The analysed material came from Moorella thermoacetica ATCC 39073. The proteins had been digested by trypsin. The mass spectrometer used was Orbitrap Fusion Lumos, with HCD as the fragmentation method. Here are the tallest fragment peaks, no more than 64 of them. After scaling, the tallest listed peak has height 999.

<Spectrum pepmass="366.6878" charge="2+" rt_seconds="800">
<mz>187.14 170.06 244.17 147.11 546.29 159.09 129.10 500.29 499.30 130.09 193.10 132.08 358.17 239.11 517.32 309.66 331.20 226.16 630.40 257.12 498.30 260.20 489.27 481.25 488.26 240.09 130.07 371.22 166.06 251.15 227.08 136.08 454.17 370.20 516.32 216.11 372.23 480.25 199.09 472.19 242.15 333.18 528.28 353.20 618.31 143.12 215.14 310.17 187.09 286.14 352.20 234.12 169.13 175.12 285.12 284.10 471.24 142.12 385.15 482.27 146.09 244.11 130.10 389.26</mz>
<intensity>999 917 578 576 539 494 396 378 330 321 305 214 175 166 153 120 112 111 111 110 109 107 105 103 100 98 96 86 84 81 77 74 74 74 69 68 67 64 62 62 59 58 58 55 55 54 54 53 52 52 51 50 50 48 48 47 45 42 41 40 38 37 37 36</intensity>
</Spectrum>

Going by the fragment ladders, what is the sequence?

Precursor m/z 366.6878, charge 2+, neutral mass 731.361 Da.

y-ion ladder, read starting at the C-terminus, from H2O plus a proton (19.018):
y1 147.11: +128.09 = K
y2 244.17: +97.06 = P
y3 331.20: +87.03 = S
y5 489.27: +158.07 = a gap, perhaps A + S, or G + T
y6 546.29: +57.02 = G
What remains between the final y ion and the whole peptide (MH+)? 186.08 = W

Combined: WG<158.07>SPK. These steps give only the mass of each gap.

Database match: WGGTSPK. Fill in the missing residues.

GT accounts for the 158.07 gap (calc. 158.069).
Its calculated mass is 731.360 Da, and the precursor gives 731.361.

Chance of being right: 99%
Annotation: 129.10 = y1-H2O; 130.09 = y1-NH3; 130.10 = y1-H2O isotope; 147.11 = y1; 159.09 = imm. W; 216.11 = a2; 226.16 = y2-H2O; 244.11 = b2; 244.17 = y2; 286.14 = internal TSP; 331.20 = y3; 358.17 = precursor-NH3^2+; 489.27 = y5; 528.28 = y6-H2O; 546.29 = y6